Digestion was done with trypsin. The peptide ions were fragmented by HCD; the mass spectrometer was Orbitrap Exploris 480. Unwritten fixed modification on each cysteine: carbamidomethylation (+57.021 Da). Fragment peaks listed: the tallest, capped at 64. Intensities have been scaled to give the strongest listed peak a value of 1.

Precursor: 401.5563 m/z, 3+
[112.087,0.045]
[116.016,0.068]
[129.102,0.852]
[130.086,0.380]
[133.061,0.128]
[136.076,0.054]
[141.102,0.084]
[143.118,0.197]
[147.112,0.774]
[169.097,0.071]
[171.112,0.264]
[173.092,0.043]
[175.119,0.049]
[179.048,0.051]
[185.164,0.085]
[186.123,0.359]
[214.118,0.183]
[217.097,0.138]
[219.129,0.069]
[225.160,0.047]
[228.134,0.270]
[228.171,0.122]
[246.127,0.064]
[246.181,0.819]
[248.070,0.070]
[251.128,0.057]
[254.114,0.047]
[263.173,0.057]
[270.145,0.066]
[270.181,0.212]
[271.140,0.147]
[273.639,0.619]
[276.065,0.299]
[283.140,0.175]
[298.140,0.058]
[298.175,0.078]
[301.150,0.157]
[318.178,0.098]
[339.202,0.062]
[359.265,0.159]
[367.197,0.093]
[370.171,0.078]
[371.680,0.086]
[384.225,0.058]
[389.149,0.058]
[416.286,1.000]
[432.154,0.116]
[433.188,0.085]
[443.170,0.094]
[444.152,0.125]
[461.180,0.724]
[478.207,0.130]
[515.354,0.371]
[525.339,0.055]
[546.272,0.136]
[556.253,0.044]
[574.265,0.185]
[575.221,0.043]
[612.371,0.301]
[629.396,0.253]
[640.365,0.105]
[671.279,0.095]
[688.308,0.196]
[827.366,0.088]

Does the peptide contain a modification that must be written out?
None to report.

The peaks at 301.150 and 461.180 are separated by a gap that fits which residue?
The separation is 160.030, consistent with cysteine (C) with carbamidomethylation at residue mass 160.031.

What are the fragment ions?
y_1 = 147.112; y_2 = 246.181; y_3 = 359.265; y_4 = 416.286; y_5 = 515.354; y_6 = 629.396; b_2 = 186.123; b_3 = 301.150; b_4 = 461.180; b_5 = 574.265; b_6 = 688.308; y_1-18 = 129.102; y_1-17 = 130.086; y_2-18 = 228.171; y_6-17 = 612.371; b_2-17 = 169.097; b_3-18 = 283.140; b_4-18 = 443.170; b_4-17 = 444.152; b_5-18 = 556.253; b_6-17 = 671.279; b_8-17 = 827.366; a_4 = 433.188; a_5 = 546.272; int(GI-28) = 143.118; int(GI) = 171.112; int(NV) = 214.118; int(IN) = 228.134; int(DC-28) = 248.070; int(VGI) = 270.181; int(NVG) = 271.140; int(DC) = 276.065; int(INVG) = 384.225; int(DCI) = 389.149

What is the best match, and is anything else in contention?
GKDCINVGIVK (0.99)

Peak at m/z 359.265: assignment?
The identity of the m/z 359.265 peak is y_3: the last 3 residues (IVK), charge 1+.

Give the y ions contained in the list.
y1, y2, y3, y4, y5 and y6.

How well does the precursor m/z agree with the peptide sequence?
From the calculated m/z, 401.5569, an error of -1.5 ppm follows.

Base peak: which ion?
m/z 416.286 is due to y_4, that is, the last 4 residues (GIVK), charge 1+.